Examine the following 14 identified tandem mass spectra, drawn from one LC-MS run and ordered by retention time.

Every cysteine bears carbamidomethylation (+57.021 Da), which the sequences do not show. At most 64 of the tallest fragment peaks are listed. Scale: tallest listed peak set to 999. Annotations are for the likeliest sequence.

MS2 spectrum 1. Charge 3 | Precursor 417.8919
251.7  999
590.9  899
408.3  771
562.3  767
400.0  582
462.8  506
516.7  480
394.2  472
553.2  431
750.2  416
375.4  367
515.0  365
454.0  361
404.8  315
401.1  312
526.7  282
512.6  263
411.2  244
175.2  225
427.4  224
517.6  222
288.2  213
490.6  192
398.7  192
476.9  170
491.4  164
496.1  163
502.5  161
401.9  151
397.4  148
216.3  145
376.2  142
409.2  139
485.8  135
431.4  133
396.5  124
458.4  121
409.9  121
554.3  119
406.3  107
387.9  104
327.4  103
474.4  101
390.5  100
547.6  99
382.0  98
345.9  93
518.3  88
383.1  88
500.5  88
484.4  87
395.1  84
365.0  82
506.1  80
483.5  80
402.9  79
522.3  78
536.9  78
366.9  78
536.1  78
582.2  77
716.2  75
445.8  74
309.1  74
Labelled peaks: 175.2 -> y1, 251.7 -> y5^2+, 375.4 -> y11^3+ or b8^2+, 382.0 -> b5-17, 394.2 -> y12^3+, 411.2 -> b9^2+, 427.4 -> y8^2+, 462.8 -> y9^2+, 526.7 -> y10^2+, 536.1 -> b6, 562.3 -> y11^2+, 590.9 -> y12^2+, 716.2 -> y7, 750.2 -> b8
Peptide call: AGAQAHVDAGAKR, 99%
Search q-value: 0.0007
From protein: Glyceraldehyde-3-phosphate dehydrogenase (C8U37_105161, A0A2T5IN64)
Residues: 104-116

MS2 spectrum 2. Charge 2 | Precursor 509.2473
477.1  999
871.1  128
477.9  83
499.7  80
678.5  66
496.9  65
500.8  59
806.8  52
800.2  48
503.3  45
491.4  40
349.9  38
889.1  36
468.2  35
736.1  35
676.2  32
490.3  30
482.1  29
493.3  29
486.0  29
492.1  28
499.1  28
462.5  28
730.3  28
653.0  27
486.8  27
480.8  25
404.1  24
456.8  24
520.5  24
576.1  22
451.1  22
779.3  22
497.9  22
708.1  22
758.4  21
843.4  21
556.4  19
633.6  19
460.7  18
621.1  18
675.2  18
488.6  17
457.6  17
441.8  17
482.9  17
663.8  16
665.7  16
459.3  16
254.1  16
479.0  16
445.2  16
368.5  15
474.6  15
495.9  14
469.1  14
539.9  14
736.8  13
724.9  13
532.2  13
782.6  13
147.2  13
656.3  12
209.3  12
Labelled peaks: 653.0 -> b5, 730.3 -> y6, 800.2 -> b6, 871.1 -> b7
Peptide call: MRTTYM(ox)AK, 85%
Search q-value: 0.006
From protein: Large ribosomal subunit protein uL13 (rplM, A0A2T5IHD5)
Residues: 1-8

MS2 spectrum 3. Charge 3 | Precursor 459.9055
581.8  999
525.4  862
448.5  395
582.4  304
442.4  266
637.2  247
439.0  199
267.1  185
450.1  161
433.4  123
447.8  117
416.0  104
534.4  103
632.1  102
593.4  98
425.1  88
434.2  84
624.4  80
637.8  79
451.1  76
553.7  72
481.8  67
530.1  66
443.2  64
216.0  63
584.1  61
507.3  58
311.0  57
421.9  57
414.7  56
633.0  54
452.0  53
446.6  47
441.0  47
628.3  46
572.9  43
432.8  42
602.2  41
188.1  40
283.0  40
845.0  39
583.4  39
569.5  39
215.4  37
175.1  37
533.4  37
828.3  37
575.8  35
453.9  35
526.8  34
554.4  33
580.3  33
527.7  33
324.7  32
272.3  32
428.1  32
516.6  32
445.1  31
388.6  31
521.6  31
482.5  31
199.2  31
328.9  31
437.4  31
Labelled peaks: 175.1 -> y1, 188.1 -> a2, 216.0 -> b2, 267.1 -> y4^2+, 416.0 -> b4 or y11-18^3+, 481.8 -> y8^2+, 525.4 -> y9^2+, 533.4 -> y4, 581.8 -> y10^2+, 593.4 -> b11-18^2+, 632.1 -> y11^2+
Peptide call: NTLSSVKDDKDR, 99%
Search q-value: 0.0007
From protein: Pseudouridine synthase (C8U37_10762, A0A2T5ILJ4)
Residues: 70-81

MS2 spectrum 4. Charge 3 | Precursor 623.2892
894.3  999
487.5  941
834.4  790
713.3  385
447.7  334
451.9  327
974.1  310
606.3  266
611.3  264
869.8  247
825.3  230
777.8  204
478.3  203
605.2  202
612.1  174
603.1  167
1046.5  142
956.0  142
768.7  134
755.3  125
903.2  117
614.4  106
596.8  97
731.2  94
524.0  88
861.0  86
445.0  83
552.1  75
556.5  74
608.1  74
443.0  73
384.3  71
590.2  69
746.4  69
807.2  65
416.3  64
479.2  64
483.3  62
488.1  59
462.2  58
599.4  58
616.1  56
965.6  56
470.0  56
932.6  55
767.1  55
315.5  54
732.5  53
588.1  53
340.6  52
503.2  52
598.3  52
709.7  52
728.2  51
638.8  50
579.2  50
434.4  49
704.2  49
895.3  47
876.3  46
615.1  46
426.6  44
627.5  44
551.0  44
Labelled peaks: 447.7 -> y9^2+, 451.9 -> b10^2+, 483.3 -> y10^2+, 487.5 -> b11^2+, 503.2 -> b6, 590.2 -> b7, 606.3 -> b14-18^2+, 615.1 -> b14^2+, 704.2 -> b8, 755.3 -> y16^2+, 861.0 -> y19-18^2+ or b19^2+, 869.8 -> y19^2+, 876.3 -> y9-18, 894.3 -> y9, 895.3 -> y9 iso1, 903.2 -> b10, 974.1 -> b11
Peptide call: ETGAGSSNQAAPSANFGSSK, 90%
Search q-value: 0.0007
From protein: Single-stranded DNA-binding protein (C8U37_11359, A0A2T5IIM9)
Residues: 115-134

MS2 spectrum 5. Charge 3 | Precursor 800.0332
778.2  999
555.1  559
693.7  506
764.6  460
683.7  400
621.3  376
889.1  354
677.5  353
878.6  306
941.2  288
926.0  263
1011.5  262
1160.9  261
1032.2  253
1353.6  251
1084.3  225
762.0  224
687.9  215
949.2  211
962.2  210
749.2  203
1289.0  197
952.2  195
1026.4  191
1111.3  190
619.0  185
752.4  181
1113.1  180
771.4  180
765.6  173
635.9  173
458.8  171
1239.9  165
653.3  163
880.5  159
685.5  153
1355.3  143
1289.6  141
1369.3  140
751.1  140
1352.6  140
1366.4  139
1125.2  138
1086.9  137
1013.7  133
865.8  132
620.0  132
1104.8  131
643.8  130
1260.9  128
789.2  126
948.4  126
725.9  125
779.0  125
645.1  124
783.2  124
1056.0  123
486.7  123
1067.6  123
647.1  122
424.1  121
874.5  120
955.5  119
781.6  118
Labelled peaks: 555.1 -> y9^2+, 619.0 -> y10^2+, 621.3 -> y5, 683.7 -> y11^2+, 749.2 -> y6, 889.1 -> b15^2+, 949.2 -> y8, 1032.2 -> b9, 1289.6 -> b11, 1366.4 -> y11
Peptide call: LIDQEGFTQEQCAEQM(ox)DIAR, 90%
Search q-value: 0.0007
From protein: UPF0251 protein C8U37_10850 (C8U37_10850, A0A2T5IL03)
Residues: 44-63

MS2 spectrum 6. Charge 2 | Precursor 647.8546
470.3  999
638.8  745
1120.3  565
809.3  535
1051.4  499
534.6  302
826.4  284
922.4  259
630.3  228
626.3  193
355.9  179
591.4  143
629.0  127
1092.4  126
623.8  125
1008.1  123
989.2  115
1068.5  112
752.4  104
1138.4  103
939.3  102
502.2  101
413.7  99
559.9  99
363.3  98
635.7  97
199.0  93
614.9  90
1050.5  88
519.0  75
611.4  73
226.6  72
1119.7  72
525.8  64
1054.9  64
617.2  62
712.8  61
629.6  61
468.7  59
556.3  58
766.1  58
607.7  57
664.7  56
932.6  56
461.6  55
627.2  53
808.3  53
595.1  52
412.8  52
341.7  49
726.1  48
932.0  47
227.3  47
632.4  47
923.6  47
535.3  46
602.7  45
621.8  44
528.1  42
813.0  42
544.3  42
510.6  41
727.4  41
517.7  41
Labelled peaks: 199.0 -> a2, 341.7 -> y5^2+, 355.9 -> b3, 363.3 -> y3, 413.7 -> y7^2+, 470.3 -> y8^2+, 502.2 -> y4-17, 519.0 -> y4, 534.6 -> y9^2+, 591.4 -> y10^2+, 638.8 -> p-18^2+, 808.3 -> y7-18, 809.3 -> y7-17, 826.4 -> y7, 922.4 -> y8-17, 923.6 -> y8-17 iso1, 939.3 -> y8, 989.2 -> b9, 1050.5 -> y9-18, 1051.4 -> y9-17, 1068.5 -> y9, 1092.4 -> a10, 1120.3 -> b10
Peptide call: LIEIGSYRGMR, 99%
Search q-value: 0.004
From protein: Small ribosomal subunit protein uS13 (rpsM, A0A2T5IP93)
Residues: 80-90

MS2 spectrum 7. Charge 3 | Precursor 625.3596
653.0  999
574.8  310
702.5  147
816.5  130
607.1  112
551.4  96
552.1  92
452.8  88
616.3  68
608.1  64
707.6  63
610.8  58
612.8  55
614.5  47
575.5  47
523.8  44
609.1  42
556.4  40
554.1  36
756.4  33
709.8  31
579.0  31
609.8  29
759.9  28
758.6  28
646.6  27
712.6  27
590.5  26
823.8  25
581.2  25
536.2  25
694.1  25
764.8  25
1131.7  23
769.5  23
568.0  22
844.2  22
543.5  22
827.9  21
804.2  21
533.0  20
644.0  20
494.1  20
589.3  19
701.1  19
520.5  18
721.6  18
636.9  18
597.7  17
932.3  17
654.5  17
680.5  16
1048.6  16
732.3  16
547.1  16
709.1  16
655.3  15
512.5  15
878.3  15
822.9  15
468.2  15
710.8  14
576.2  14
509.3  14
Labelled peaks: 552.1 -> b10^2+, 574.8 -> y10^2+, 653.0 -> y12^2+, 702.5 -> y13^2+, 816.5 -> y15^2+
Peptide call: ELDLVGVGYRAQLQGKK, 99%
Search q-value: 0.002
From protein: Large ribosomal subunit protein uL6 (rplF, A0A2T5IP81)
Residues: 86-102

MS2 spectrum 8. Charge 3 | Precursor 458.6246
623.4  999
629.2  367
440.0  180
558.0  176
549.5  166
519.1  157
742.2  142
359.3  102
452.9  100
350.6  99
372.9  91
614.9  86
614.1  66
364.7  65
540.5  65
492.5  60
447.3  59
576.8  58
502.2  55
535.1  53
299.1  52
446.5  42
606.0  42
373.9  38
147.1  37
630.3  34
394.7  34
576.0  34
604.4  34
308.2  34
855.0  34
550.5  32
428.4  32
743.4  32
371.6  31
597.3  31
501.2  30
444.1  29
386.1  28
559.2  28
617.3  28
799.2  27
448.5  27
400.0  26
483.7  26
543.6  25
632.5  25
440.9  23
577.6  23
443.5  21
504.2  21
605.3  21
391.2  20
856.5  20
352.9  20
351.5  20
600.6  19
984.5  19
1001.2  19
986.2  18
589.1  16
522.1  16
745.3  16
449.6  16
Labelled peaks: 371.6 -> y7^2+, 444.1 -> y4, 519.1 -> b4, 549.5 -> y10^2+, 558.0 -> y5 or b10^2+, 623.4 -> y11^2+, 629.2 -> y6, 630.3 -> y6 iso1, 742.2 -> y7, 745.3 -> b6
Peptide call: KFDKLIANAILK, 99%
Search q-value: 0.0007
From protein: PH (Pleckstrin Homology) domain-containing protein (C8U37_10571, A0A2T5IMY1)
Residues: 111-122

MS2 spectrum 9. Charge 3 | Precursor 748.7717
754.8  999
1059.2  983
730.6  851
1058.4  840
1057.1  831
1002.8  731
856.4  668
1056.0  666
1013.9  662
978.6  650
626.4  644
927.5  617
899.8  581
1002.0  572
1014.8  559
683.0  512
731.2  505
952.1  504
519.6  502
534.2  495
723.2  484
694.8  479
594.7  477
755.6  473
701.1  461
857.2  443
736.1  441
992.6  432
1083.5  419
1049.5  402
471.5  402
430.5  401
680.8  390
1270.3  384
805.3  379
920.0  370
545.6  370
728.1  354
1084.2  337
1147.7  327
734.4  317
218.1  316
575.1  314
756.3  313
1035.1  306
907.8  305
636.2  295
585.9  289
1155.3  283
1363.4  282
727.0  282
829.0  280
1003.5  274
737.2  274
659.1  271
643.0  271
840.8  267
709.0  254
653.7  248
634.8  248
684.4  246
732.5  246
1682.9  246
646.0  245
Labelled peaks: 218.1 -> y2, 545.6 -> b10^2+, 585.9 -> b11-18^2+, 594.7 -> b11^2+, 626.4 -> b6, 634.8 -> y18^3+, 636.2 -> y12^2+, 659.1 -> b12^2+, 694.8 -> b13^2+, 755.6 -> y7, 856.4 -> y8, 927.5 -> y9, 1002.0 -> y19^2+, 1013.9 -> b19^2+, 1049.5 -> b20^2+, 1058.4 -> y20^2+
Peptide call: KLTAVIYGKDVEATPVLLDAK, 99%
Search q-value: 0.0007
From protein: Large ribosomal subunit protein bL25 (rplY, A0A2T5IE17)
Residues: 24-44

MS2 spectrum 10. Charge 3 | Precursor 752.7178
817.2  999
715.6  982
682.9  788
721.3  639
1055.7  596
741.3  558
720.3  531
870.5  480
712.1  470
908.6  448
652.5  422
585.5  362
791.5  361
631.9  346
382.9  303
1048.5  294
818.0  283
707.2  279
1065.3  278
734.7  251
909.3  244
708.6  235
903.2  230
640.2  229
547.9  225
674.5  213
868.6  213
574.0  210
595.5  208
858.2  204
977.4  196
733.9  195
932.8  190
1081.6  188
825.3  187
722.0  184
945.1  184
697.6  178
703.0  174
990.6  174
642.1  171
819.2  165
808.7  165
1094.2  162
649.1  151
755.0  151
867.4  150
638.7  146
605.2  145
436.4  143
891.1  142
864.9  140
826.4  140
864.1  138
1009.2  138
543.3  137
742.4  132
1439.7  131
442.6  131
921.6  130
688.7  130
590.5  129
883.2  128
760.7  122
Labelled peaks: 547.9 -> b10^2+, 605.2 -> b11^2+, 638.7 -> y11^2+, 640.2 -> b12^2+, 715.6 -> y13^2+, 720.3 -> y6, 817.2 -> y7 or b15-18^2+, 977.4 -> y8, 1048.5 -> y9, 1055.7 -> b19^2+, 1439.7 -> b13
Peptide call: THFKLSIPGLNACPNCGELK, 90%
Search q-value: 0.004
From protein: Large ribosomal subunit protein bL32 (rpmF, A0A2T5IR30)
Residues: 18-37

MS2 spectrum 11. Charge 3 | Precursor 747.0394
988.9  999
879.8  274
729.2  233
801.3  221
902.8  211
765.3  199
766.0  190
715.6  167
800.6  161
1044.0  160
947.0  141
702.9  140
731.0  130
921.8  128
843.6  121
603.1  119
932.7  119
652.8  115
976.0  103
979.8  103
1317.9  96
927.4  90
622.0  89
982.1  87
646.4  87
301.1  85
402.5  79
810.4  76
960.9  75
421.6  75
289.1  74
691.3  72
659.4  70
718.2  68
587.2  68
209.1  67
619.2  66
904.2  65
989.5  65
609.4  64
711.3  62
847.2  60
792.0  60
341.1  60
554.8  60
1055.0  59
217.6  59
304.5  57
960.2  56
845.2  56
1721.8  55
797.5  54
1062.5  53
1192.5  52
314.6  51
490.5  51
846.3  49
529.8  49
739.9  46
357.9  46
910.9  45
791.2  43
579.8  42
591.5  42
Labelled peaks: 587.2 -> y6, 603.1 -> b12^2+, 659.4 -> y13^2+, 715.6 -> y14^2+, 765.3 -> y15^2+, 791.2 -> b8-18, 792.0 -> y16-18^2+, 801.3 -> y16^2+, 902.8 -> y18^2+, 988.9 -> y20^2+, 1317.9 -> y13, 1721.8 -> b17-18
Peptide call: MMGDGFAVIPADGNIYSPAKGK, 90%
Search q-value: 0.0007
From protein: PTS system glucose-specific IIA component (C8U37_105127, A0A2T5IN44)
Residues: 44-65

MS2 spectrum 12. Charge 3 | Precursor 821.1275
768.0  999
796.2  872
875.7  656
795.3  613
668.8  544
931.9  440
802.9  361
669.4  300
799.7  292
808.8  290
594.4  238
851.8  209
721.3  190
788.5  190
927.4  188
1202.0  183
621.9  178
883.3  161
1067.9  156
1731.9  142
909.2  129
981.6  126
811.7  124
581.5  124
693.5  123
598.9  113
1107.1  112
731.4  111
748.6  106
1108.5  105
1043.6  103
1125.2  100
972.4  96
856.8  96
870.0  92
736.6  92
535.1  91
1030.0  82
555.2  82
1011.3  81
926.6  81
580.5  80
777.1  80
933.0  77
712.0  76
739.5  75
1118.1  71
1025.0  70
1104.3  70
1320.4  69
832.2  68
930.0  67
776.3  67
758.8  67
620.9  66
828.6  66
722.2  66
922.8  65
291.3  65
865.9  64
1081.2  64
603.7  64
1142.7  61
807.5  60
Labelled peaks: 621.9 -> y18^3+, 668.8 -> y12^2+, 731.4 -> y6, 768.0 -> y14^2+, 796.2 -> y15^2+, 865.9 -> b18^2+, 875.7 -> y17^2+, 922.8 -> b19^2+, 927.4 -> b10, 931.9 -> y18^2+, 981.6 -> y19^2+, 1025.0 -> y20^2+, 1142.7 -> y10
Peptide call: LADLSVLTGGPTPPNPAELLSSRR, 90%
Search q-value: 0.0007
From protein: non-specific protein-tyrosine kinase (C8U37_102130, A0A2T5IQC1)
Residues: 121-144

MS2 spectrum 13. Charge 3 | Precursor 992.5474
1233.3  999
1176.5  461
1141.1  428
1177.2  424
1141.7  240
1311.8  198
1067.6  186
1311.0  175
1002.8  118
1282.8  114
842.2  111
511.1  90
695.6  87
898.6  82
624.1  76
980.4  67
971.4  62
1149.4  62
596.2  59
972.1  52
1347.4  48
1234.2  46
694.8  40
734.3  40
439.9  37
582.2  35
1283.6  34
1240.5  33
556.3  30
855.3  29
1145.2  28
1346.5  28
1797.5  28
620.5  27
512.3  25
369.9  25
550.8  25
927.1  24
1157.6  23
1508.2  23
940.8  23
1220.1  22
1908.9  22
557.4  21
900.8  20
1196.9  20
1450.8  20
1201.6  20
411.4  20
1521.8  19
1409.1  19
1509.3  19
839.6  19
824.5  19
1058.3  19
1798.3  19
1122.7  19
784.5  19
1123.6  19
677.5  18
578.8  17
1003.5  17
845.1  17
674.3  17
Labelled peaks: 369.9 -> y3-18, 511.1 -> b6, 596.2 -> a7, 624.1 -> b7, 734.3 -> y14^2+, 842.2 -> b9, 855.3 -> y24^3+, 898.6 -> y26^3+, 971.4 -> b10, 1002.8 -> y19^2+, 1067.6 -> y20^2+, 1141.1 -> y21^2+, 1176.5 -> y22^2+, 1233.3 -> y23^2+, 1282.8 -> y24^2+, 1311.0 -> y25^2+, 1346.5 -> y26^2+
Peptide call: VAIAGVLAM(ox)EPEVLVLDEPTAGLDPAGRR, 90%
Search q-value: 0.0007
From protein: Energy-coupling factor transporter ATP-binding protein EcfA2 (C8U37_1142, A0A2T5IHF2)
Residues: 154-182

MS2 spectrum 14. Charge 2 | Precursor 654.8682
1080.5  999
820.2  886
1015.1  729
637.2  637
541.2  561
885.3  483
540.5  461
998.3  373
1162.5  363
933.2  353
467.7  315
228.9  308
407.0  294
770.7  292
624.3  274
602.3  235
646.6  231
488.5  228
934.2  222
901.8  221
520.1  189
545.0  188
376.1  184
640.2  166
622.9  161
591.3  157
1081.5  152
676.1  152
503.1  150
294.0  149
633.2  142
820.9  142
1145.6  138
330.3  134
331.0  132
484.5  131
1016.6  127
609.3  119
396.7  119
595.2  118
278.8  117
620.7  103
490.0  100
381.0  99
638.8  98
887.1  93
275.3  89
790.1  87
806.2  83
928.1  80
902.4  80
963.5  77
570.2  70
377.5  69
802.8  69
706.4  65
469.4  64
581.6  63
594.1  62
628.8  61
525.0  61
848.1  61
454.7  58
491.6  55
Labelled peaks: 228.9 -> b2, 294.0 -> y2, 376.1 -> b3, 407.0 -> y3, 503.1 -> y4-17, 520.1 -> y4, 541.2 -> y9^2+, 591.3 -> y5, 820.2 -> y7, 902.4 -> b8, 933.2 -> y8, 934.2 -> y8 iso1, 998.3 -> b9-17, 1080.5 -> y9, 1081.5 -> y9 iso1, 1162.5 -> b10
Peptide call: DLFLNDAIIFK, 99%
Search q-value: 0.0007
From protein: Galactose mutarotase-like enzyme (C8U37_10823, A0A2T5IKV4)
Residues: 197-207

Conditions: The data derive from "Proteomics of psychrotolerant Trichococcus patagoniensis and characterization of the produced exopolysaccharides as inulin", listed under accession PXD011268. Sample source (organism): Trichococcus patagoniensis. Experimental condition: strain: DSM 18806T; material: cells; treatment: growth at 0 °C; extract: French press lysate, in-gel tryptic digest; fraction: gel slice d. Protease: trypsin. Acquired on LTQ Orbitrap with CID. Fragment tolerance: 0.5 m/z.